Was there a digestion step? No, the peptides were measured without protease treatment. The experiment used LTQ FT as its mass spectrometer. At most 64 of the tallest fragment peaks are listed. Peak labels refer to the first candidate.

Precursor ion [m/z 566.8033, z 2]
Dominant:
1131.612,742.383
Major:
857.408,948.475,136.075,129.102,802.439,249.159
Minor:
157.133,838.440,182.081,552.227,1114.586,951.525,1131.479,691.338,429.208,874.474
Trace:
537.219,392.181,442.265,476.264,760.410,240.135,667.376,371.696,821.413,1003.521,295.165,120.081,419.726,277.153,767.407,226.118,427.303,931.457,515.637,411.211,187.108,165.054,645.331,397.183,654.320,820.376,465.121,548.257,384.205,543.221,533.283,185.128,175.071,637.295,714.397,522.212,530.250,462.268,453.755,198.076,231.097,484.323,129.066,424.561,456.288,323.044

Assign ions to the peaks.
Y immonium (136.075), a2 (157.133), y1 (182.081), b2 (185.128), y2-H2O (277.153), y2 (295.165), y3-NH3 (392.181), int(PQGN) (397.183), b8-NH3^2 (411.211), b8^2 (419.726), b4 (442.265), b9^2 (476.264), b6 (667.376), y6 (691.338), y7 (820.376), b8-NH3 (821.413), b8 (838.440), y8-NH3 (931.457), y8 (948.475), b9 (951.525)

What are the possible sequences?
1. ALKEPQGNLY (0.99)

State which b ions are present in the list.
b2, b4, b6, b8 and b9.

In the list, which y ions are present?
y1, y2, y6, y7 and y8.

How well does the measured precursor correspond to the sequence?
Calculated m/z 566.8035 implies an error of -0.3 ppm.